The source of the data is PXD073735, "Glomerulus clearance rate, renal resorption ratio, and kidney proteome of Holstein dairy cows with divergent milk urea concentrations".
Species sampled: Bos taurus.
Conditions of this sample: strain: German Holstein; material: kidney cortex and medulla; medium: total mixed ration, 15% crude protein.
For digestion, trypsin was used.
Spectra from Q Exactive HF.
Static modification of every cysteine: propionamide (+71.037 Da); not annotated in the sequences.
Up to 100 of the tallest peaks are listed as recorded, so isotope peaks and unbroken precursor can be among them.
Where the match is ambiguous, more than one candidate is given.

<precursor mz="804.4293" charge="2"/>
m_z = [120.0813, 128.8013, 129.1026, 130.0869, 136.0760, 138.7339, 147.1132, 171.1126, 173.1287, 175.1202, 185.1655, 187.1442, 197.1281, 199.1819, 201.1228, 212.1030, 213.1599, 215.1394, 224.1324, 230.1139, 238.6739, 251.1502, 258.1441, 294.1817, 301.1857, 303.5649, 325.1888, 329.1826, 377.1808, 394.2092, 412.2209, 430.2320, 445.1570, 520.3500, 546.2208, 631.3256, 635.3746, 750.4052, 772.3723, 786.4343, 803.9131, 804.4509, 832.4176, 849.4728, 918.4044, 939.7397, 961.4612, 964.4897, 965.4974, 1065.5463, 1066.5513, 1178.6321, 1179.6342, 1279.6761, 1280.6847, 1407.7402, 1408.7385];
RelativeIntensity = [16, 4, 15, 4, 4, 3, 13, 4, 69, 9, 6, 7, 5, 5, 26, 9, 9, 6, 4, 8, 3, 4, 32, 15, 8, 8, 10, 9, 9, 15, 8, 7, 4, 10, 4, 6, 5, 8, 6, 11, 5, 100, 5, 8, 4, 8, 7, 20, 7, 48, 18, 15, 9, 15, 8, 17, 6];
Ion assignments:
mz,ion
120.0813,imm F
129.1026,y1-H2O
130.0869,y1-NH3
147.1132,y1
171.1126,internal-IG
173.1287,a2
187.1442,internal-TL-CO
197.1281,internal-TL-H2O
201.1228,b2
212.1030,internal-GAT-H2O
215.1394,internal-TL
230.1139,internal-GAT
258.1441,b3
294.1817,y2
301.1857,a4
329.1826,b4
412.2209,b5-H2O
430.2320,b5
445.1570,internal-DVDD
520.3500,y4
635.3746,y5
750.4052,y6
849.4728,y7
1065.5463,y9
1066.5513,y9 iso1
1178.6321,y10
1179.6342,y10 iso1
1279.6761,y11
1280.6847,y11 iso1
1407.7402,y13
1408.7385,y13 iso1
Peptide matches:
- SIGATLTDVDDLIFK | very strong, 99%
Modified residues: none | Error: -0.8 ppm | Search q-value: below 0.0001 | Source protein: Vacuolar protein sorting 13 homolog C (VPS13C, E1BPX1) | Residues: 3367-3381 | Taxon: Bos taurus | Residues the ladder does not order: S1-I2, T7-D8